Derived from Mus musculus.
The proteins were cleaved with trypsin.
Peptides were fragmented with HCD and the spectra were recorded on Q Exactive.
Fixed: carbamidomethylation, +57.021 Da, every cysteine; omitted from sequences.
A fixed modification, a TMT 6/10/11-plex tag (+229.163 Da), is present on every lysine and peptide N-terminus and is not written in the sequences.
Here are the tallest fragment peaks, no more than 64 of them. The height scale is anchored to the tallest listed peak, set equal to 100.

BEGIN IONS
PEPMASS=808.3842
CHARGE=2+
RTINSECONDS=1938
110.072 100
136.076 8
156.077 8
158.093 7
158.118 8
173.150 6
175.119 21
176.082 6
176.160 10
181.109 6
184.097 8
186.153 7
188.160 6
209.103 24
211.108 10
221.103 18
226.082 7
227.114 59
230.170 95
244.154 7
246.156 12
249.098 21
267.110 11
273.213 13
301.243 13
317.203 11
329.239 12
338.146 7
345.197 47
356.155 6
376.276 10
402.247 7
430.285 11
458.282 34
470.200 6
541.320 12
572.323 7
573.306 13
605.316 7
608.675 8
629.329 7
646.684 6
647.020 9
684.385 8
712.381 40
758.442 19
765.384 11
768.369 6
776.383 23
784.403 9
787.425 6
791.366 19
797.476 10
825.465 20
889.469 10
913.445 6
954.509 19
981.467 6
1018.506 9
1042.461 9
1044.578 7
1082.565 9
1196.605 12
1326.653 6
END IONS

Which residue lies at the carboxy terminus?
A (alanine).

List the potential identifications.
DLM(ox)GNIEQNEHA - confident, 99%

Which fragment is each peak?
227.114 (y2) | 356.155 (y3) | 470.200 (y4) | 345.197 (b1) | 458.282 (b2) | 605.316 (b3) | 776.383 (b5) | 889.469 (b6) | 1018.506 (b7) | 209.103 (y2-H2O) | 338.146 (y3-H2O) | 541.320 (b3-CH4SO) | 712.381 (b5-CH4SO) | 825.465 (b6-CH4SO) | 954.509 (b7-CH4SO) | 1082.565 (b8-CH4SO) | 1196.605 (b9-CH4SO) | 317.203 (a1) | 430.285 (a2) | 110.072 (H immonium) | 230.170 (tag ion)

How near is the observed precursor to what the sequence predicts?
A theoretical m/z of 808.3828 puts the error at +1.7 ppm.